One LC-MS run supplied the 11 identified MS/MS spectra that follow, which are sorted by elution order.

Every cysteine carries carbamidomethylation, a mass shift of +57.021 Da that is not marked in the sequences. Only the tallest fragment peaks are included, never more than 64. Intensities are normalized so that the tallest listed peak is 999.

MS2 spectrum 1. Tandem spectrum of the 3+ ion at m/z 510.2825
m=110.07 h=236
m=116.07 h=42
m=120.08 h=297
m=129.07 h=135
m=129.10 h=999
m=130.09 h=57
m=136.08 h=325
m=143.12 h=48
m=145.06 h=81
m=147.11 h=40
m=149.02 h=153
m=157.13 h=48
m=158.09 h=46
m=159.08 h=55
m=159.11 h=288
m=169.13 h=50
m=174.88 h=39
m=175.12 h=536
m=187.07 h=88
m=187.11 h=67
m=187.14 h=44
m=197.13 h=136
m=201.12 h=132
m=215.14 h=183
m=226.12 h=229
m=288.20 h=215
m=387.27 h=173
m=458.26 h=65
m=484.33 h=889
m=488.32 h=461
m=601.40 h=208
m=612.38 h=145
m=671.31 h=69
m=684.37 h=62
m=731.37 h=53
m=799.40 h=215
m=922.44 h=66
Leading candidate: SVKSELSGEQPVLR
Certainty: probable, 90%
Share of listed intensity explained: 35% | Bonds covered: 6 of 13 | Precursor neutral mass: 1527.826 Da | Residues the ladder does not order: S1-V2, K3-E9
Assignments: y1-NH3 = 158.09, a2 = 159.11, y1 = 175.12, b2 = 187.11, y2 = 288.20, y3 = 387.27, internal-KSEL = 458.26, y4 = 484.33, y5 = 612.38
Further peaks fit a co-eluting peptide: EVREVADKITIVR [z=3] - y4 = 488.32, y5 = 601.40, b6 = 684.37, b7 = 799.40

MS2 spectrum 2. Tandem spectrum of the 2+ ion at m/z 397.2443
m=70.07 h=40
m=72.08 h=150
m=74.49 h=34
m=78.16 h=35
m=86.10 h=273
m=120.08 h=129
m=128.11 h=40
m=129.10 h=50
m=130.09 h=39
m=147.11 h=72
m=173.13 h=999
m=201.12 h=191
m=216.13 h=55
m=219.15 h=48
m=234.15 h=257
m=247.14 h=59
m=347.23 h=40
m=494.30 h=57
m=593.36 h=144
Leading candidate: SLVFLSK
Certainty: secure, 99%
Share of listed intensity explained: 95% | Bonds covered: 5 of 6 | Precursor neutral mass: 792.474 Da | Residues the ladder does not order: S1-L2
Assignments: V immonium = 72.08, L/I immonium = 86.10, F immonium = 120.08, y1-H2O = 129.10, y1-NH3 = 130.09, y1 = 147.11, a2 = 173.13, b2 = 201.12, y2-H2O = 216.13, internal-VF-CO = 219.15, y2 = 234.15, internal-VF = 247.14, y3 = 347.23, y4 = 494.30, y5 = 593.36

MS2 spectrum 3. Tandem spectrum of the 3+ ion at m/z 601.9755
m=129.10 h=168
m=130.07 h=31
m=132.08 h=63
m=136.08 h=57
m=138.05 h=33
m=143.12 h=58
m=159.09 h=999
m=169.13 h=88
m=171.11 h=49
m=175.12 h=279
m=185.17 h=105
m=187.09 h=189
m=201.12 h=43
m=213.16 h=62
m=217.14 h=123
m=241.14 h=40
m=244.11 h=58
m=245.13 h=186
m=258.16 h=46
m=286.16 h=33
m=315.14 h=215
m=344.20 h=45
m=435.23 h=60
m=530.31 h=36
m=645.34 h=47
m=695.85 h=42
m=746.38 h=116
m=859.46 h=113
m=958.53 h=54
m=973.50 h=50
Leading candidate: AGWVTEAVNGVREPYR
Certainty: probable, 90%
Share of listed intensity explained: 58% | Bonds covered: 5 of 15 | Precursor neutral mass: 1802.905 Da | Residues the ladder does not order: A1-W3, E6-E13, P14-Y15
Assignments: Y immonium = 136.08, internal-AV-CO = 143.12, W immonium = 159.09, internal-AV = 171.11, y1 = 175.12, internal-VT = 201.12, internal-GW = 244.11, internal-WV-CO = 258.16, internal-WV = 286.16, b3 = 315.14, y3 = 435.23, y11 2+ = 645.34, y12 2+ = 695.85, y8-NH3 = 973.50

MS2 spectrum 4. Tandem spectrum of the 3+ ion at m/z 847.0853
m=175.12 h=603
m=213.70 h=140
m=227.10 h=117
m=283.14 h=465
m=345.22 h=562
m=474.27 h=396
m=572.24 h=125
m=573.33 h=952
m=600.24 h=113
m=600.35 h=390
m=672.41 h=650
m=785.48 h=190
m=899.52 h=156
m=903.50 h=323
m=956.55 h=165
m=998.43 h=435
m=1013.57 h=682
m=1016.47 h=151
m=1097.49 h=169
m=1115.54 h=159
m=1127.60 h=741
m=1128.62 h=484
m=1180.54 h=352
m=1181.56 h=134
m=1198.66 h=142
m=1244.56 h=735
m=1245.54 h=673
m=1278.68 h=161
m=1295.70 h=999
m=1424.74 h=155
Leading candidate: ESVM(+15.99)HVDTTVEPANGGNLVVEGLR
Certainty: secure, 99%
Share of listed intensity explained: 75% | Bonds covered: 14 of 23 | Precursor neutral mass: 2538.234 Da | Residues the ladder does not order: E1-H5, V6-V10, G22-L23
Assignments: y1 = 175.12, internal-EP = 227.10, internal-PAN = 283.14, y3 = 345.22, y4 = 474.27, y5 = 573.33, b5 = 600.24, y6 = 672.41, y7 = 785.48, y8 = 899.52, y9 = 956.55, b9-H2O = 998.43, y10 = 1013.57, b10-H2O = 1097.49, y11 = 1127.60, y12 = 1198.66, b11 = 1244.56, y13-NH3 = 1278.68, y13 = 1295.70, y14 = 1424.74

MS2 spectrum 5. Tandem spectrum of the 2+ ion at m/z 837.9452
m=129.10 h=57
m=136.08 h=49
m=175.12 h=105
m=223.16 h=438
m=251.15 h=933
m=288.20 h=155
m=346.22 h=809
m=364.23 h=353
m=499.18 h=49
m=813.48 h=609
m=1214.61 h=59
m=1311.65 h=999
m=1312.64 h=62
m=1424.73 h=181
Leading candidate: HLLPGNDDPSVIELR
Certainty: probable, 90%
Share of listed intensity explained: 97% | Bonds covered: 6 of 14 | Precursor neutral mass: 1673.876 Da | Residues the ladder does not order: H1-L2, G5-D8, P9-E13
Assignments: y1 = 175.12, a2 = 223.16, b2 = 251.15, y2 = 288.20, b3-H2O = 346.22, b3 = 364.23, internal-PGNDD = 499.18, y7 = 813.48, y11 = 1214.61, y12 = 1311.65, y13 = 1424.73

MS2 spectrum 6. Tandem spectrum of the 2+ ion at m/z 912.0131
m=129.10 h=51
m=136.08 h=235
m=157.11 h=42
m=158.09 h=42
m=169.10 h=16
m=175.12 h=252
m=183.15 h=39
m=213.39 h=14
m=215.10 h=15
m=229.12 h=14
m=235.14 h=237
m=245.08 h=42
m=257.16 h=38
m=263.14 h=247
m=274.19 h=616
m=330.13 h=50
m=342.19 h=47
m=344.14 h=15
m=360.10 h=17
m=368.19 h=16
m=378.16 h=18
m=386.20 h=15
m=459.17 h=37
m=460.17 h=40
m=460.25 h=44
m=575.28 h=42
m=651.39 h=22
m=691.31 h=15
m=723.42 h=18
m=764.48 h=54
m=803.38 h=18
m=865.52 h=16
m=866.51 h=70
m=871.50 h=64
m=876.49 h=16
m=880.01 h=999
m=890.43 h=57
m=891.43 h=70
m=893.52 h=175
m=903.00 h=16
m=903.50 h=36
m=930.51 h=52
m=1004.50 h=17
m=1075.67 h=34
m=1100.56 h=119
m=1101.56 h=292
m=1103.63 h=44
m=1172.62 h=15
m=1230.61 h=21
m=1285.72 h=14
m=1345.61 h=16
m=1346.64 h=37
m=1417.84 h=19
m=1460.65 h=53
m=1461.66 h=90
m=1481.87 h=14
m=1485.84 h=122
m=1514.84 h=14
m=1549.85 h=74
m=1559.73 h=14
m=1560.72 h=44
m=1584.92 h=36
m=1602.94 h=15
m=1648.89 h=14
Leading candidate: RANPVLLEPLM(+15.99)AVEVR
Certainty: probable, 90%
Share of listed intensity explained: 55% | Bonds covered: 7 of 15 | Precursor neutral mass: 1822.012 Da | Residues the ladder does not order: R1-N3, P4-V5, P9-E14
Assignments: y1-H2O = 157.11, y1-NH3 = 158.09, y1 = 175.12, y2-NH3 = 257.16, y2 = 274.19, b3 = 342.19, y3-NH3 = 386.20, b6 = 651.39, b7 = 764.48, a8 = 865.52, y8-CH4SO = 866.51, b8-NH3 = 876.49, prec-CH4SO 2+ = 880.01, b8 = 893.52, prec-H2O 2+ = 903.00, prec-NH3 2+ = 903.50, y8 = 930.51, y10 = 1172.62, y11 = 1285.72, y13-CH4SO = 1417.84, b14-CH4SO = 1485.84, b14 = 1549.85, b15-CH4SO = 1584.92, b15 = 1648.89
Further peaks fit a co-eluting peptide: VYVDDEPISLDDADVR [z=2] - b2 = 263.14, y4 = 460.25, y5 = 575.28, y7 = 803.38, y8 = 890.43, y10 = 1100.56

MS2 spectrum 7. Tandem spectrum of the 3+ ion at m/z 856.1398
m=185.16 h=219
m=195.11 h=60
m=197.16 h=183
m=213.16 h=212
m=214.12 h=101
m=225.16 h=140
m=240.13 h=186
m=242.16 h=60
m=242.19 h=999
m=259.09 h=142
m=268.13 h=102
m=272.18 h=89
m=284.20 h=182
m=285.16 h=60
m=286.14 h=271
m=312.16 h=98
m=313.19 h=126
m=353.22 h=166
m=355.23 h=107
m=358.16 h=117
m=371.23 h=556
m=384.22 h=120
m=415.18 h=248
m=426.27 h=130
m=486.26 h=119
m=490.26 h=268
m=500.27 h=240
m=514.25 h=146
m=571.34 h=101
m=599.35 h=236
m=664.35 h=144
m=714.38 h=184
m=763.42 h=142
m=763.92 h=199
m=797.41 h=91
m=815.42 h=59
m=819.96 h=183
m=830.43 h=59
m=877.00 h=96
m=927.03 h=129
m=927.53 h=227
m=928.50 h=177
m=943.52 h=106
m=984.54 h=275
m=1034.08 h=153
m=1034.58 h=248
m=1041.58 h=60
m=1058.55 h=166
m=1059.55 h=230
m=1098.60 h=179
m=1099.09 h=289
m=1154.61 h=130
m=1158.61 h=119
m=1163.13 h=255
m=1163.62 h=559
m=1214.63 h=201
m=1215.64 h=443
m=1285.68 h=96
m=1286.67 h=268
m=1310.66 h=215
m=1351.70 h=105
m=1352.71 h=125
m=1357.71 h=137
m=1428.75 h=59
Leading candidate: LKEEVDTLIVVPNDRLLEISDR
Certainty: probable, 90%
Share of listed intensity explained: 52% | Bonds covered: 10 of 21 | Precursor neutral mass: 2565.398 Da | Residues the ladder does not order: L1-K2, P12-E18, I19-R22
Assignments: b2-NH3 = 225.16, b2 = 242.19, internal-EE = 259.09, b3-H2O = 353.22, internal-EEV = 358.16, b3 = 371.23, internal-KEEV = 486.26, y4 = 490.26, b4 = 500.27, a5 = 571.34, b5 = 599.35, y11 2+ = 664.35, b6 = 714.38, y13 2+ = 763.42, y13 2+ iso1 = 763.92, b7-H2O = 797.41, b7 = 815.42, y14 2+ = 819.96, y16 2+ = 927.03, y16 2+ iso1 = 927.53, b8 = 928.50, y17 2+ = 984.54, y18 2+ = 1034.08, y18 2+ iso1 = 1034.58, b9 = 1041.58, y19 2+ = 1098.60, y20-NH3 2+ = 1154.61, y20 2+ = 1163.13, y11-NH3 = 1310.66
Further peaks fit a co-eluting peptide: VIAAAAGVDIDVLQAER [z=2] - b2 = 213.16, b3 = 284.20, b4 = 355.23, b5 = 426.27, y8 = 943.52, y9 = 1058.55, y12 = 1285.68

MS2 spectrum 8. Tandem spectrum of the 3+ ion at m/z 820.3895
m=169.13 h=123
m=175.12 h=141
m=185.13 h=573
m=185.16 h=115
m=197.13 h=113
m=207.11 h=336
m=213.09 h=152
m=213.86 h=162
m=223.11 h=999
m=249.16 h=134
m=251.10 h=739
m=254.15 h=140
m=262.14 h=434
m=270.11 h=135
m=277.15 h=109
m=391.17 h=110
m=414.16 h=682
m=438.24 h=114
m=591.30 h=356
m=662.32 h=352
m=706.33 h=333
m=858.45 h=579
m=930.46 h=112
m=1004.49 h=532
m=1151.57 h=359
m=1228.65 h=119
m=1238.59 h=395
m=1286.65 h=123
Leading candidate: SYYISAAPDGPVSFGQLDSIEDK
Certainty: probable, 90%
Share of listed intensity explained: 68% | Bonds covered: 8 of 22 | Precursor neutral mass: 2458.147 Da | Residues the ladder does not order: S1-Y2, I4-V12, G15-L17, S19-E21, D22-K23
Assignments: internal-PV-CO = 169.13, internal-PV = 197.13, internal-PD = 213.09, a2 = 223.11, internal-YI-CO = 249.16, b2 = 251.10, internal-GPV = 254.15, y2 = 262.14, internal-PDG = 270.11, internal-YI = 277.15, b3 = 414.16, y5 = 591.30, y6 = 706.33, y8-NH3 = 930.46, y9 = 1004.49, y10 = 1151.57, y11 = 1238.59

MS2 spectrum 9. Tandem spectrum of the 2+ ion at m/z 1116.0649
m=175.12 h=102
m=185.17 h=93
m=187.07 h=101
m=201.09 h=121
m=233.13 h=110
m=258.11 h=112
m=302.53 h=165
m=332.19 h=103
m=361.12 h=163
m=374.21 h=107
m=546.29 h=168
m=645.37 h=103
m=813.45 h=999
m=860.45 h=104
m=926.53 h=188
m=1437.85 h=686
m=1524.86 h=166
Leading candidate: MNDFAQSPSLTLLPAVDVAGGK
Certainty: probable, 90%
Share of listed intensity explained: 72% | Bonds covered: 8 of 21 | Precursor neutral mass: 2230.115 Da | Residues the ladder does not order: M1-D3, F4-Q6, P8-L12, P14-A15, D17-V18, A19-K22
Assignments: y4 = 332.19, b3 = 361.12, y6 = 546.29, y7 = 645.37, y9 = 813.45, y10 = 926.53, y15 = 1437.85, y16 = 1524.86

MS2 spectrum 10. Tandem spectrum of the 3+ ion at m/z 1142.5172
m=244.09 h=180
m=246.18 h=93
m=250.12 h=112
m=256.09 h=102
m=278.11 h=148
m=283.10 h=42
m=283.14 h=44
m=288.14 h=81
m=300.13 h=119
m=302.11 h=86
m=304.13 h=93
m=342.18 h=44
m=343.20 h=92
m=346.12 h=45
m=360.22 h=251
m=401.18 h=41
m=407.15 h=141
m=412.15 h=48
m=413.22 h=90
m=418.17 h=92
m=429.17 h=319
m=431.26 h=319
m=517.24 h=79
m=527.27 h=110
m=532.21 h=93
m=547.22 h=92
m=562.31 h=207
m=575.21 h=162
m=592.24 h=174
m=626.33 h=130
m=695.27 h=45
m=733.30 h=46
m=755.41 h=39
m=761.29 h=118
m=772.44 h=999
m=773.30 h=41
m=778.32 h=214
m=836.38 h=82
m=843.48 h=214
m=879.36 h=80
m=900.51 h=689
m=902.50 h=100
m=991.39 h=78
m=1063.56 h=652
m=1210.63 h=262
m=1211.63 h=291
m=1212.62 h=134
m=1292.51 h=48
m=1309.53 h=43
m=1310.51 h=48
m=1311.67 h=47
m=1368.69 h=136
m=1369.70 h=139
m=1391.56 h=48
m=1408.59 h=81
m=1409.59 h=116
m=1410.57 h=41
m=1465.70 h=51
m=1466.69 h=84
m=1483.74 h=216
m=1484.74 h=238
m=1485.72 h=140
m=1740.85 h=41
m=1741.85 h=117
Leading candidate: NANEYWTEDWVNYGTVDGTFYGAPLMANVK
Certainty: secure, 99%
Share of listed intensity explained: 86% | Bonds covered: 20 of 29 | Precursor neutral mass: 3424.530 Da | Residues the ladder does not order: N1-N3, E8-W10, N12-Y13, G14-V16, P24-L25, V29-K30
Assignments: internal-NE = 244.09, y2 = 246.18, internal-NY-CO = 250.12, internal-NY = 278.11, b3-NH3 = 283.10, internal-WT = 288.14, b3 = 300.13, internal-DW = 302.11, internal-PLM = 342.18, y3-NH3 = 343.20, y3 = 360.22, internal-DWV = 401.18, internal-NEY = 407.15, b4-NH3 = 412.15, internal-APLM = 413.22, b4 = 429.17, y4 = 431.26, internal-PLMAN = 527.27, internal-WTED = 532.21, y5 = 562.31, b5-NH3 = 575.21, b5 = 592.24, internal-PLMANV = 626.33, y7-NH3 = 755.41, b6-NH3 = 761.29, y7 = 772.44, b6 = 778.32, y8 = 843.48, b7 = 879.36, y9 = 900.51, b8-NH3 = 991.39, y10 = 1063.56, y11 = 1210.63, y11 iso1 = 1211.63, b10-NH3 = 1292.51, b10 = 1309.53, y12 = 1311.67, y13 = 1368.69, y13 iso1 = 1369.70, b11-NH3 = 1391.56, b11 = 1408.59, b11 iso1 = 1409.59, y14-H2O = 1465.70, y14-NH3 = 1466.69, y14 = 1483.74, y14 iso1 = 1484.74, y17 = 1740.85

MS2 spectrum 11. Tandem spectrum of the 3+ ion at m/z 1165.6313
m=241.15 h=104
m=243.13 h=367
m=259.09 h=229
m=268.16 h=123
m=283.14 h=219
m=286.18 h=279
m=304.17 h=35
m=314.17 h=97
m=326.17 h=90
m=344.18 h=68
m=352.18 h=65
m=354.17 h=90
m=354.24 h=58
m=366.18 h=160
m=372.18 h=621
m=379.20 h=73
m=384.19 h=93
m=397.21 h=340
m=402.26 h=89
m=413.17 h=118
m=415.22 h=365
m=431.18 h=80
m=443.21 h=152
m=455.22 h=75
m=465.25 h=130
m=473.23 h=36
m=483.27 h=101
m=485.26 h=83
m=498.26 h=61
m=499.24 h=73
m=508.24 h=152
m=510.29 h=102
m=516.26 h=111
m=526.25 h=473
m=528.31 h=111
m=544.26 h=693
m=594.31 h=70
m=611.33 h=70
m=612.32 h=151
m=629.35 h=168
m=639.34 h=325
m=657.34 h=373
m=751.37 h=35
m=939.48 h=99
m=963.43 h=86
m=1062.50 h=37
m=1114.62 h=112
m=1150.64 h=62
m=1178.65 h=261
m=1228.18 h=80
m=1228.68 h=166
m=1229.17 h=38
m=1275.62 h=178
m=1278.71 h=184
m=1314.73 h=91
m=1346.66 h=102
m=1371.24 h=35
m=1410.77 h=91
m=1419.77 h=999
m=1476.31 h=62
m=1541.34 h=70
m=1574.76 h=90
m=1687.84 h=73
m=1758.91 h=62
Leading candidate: TALEELPNATVGAGTPVVEALVSTGLVSSLSEARR
Certainty: probable, 90%
Share of listed intensity explained: 72% | Bonds covered: 10 of 34 | Precursor neutral mass: 3493.872 Da | Residues the ladder does not order: T1-L3, N8-A9, G12-A13, G14-E32, A33-R35
Assignments: internal-LE = 243.13, internal-EE = 259.09, b3-H2O = 268.16, internal-PNA = 283.14, b3 = 286.18, internal-ALE = 314.17, internal-LEE-H2O = 354.17, internal-LEE = 372.18, internal-PNAT = 384.19, b4-H2O = 397.21, y3 = 402.26, b4 = 415.22, internal-ALEE = 443.21, internal-LEEL = 485.26, a5 = 516.26, b5-H2O = 526.25, b5 = 544.26, y12-H2O 2+ = 629.35, b6-H2O = 639.34, b6 = 657.34, b9 = 939.48, y22 2+ = 1114.62, y24 2+ = 1178.65, y25 2+ = 1228.18, y25 2+ iso1 = 1228.68, y26 2+ = 1278.71, y28 2+ = 1371.24, y29-H2O 2+ = 1410.77, y29 2+ = 1419.77, y30 2+ = 1476.31
Further peaks fit a co-eluting peptide: SEVGSLALDLAGGVVGETLSDDAR [z=2] - y9 = 963.43, y10 = 1062.50, y13 = 1275.62, y14 = 1346.66, y16 = 1574.76, y17 = 1687.84

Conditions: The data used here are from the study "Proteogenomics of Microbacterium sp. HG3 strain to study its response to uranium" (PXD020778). The sample was obtained from Microbacterium sp. Recorded for this sample: strain: HG3. For digestion, trypsin was used. Data were collected on Q Exactive HF.